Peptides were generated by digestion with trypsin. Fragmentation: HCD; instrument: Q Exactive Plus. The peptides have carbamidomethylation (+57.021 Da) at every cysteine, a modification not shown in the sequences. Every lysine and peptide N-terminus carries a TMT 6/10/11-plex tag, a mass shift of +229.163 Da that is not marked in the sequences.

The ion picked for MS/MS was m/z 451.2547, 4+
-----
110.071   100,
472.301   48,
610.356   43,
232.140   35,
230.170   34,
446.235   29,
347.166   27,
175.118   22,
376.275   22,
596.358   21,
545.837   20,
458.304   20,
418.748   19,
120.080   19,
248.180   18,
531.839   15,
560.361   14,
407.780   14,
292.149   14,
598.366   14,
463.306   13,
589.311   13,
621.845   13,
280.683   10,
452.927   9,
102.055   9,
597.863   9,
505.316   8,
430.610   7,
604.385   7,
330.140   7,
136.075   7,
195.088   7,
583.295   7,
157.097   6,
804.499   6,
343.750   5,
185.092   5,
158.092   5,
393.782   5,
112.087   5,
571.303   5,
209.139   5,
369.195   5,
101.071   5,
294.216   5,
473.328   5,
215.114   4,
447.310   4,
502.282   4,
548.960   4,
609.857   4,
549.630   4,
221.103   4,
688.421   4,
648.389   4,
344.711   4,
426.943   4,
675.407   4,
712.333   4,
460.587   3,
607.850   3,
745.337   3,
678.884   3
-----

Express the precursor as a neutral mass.
From (m/z − 1.00728) × 4 we get 1800.990 Da.

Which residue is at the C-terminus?
Arginine, i.e. R.

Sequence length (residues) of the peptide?
Length: 11 residues.

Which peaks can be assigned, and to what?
{"175.118": "y1 +R", "232.140": "y2 +G", "347.166": "y3 +N(deam)", "446.235": "y4 +V", "583.295": "y5 +H", "292.149": "y5++", "712.333": "y6 +E", "294.216": "b1++ +K", "343.750": "b2++ +V", "407.780": "b3++ +Q", "472.301": "b4++ +E", "545.837": "b5++ +F", "610.356": "b6++ +E", "678.884": "b7++ +H", "452.927": "b7+++", "158.092": "y1-NH3", "215.114": "y2-NH3", "330.140": "y3-NH3", "101.071": "imm Q", "102.055": "imm E", "110.071": "imm H", "112.087": "imm R-NH3", "120.080": "imm F", "230.170": "tag ion"}

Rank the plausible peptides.
1. KVQEFEHVN(deam)GR	0.99